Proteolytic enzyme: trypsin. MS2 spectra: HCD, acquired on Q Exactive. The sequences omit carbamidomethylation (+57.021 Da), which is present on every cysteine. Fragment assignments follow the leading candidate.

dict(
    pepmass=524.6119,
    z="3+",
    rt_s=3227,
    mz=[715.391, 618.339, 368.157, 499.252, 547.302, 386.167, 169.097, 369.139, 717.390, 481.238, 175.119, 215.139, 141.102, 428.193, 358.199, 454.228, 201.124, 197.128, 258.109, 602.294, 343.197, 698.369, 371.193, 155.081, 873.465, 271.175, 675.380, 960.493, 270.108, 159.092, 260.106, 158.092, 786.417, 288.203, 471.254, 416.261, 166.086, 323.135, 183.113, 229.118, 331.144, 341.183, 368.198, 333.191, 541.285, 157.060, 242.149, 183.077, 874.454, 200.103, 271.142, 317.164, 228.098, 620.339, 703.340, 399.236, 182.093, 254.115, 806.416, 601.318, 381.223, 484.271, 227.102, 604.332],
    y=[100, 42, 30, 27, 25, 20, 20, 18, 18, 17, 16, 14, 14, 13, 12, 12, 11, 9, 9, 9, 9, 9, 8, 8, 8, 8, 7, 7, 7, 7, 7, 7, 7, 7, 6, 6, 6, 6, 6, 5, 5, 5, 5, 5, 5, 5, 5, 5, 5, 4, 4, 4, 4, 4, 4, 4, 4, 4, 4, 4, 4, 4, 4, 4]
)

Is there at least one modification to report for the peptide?
Nope.

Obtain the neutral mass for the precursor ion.
Neutral mass: 1570.814 Da; formula: (m/z − 1.00728) × 3.

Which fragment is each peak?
[(175.12, "y1 +R"), (288.20, "y2 +I"), (416.26, "y3 +Q"), (547.30, "y4 +M"), (618.34, "y5 +A"), (715.39, "y6 +P"), (358.20, "y6²⁺"), (873.47, "y8 +SA"), (960.49, "y9 +S"), (200.10, "b2 +QA"), (271.14, "b3 +A"), (386.17, "b4 +D"), (499.25, "b5 +I"), (158.09, "y1-NH3"), (271.18, "y2-NH3"), (399.24, "y3-NH3"), (601.32, "y5-NH3"), (698.37, "y6-NH3"), (182.09, "b2-H2O"), (183.08, "b2-NH3"), (254.12, "b3-NH3"), (368.16, "b4-H2O"), (369.14, "b4-NH3"), (481.24, "b5-H2O"), (471.25, "a5"), (786.42, "precursor²⁺"), (141.10, "int(AP-CO)"), (169.10, "int(AP)"), (183.11, "int(LS-H2O)"), (201.12, "int(LS)"), (229.12, "int(DI)"), (242.15, "int(QI)"), (258.11, "int(AAD)"), (260.11, "int(MQ)"), (331.14, "int(AMQ)"), (371.19, "int(AADI)"), (428.19, "int(PAMQ)")]

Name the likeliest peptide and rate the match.
- QAADILSSAPAMQIR	near certain, 99%

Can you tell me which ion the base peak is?
You are looking at y6 at m/z 715.391, which corresponds to the last 6 residues (PAMQIR), charge 1+.

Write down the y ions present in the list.
y1, y2, y3, y4, y5, y6, y8 and y9.

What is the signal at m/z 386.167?
mz=386.167; ion=b4; description=the first 4 residues (QAAD), charge 1+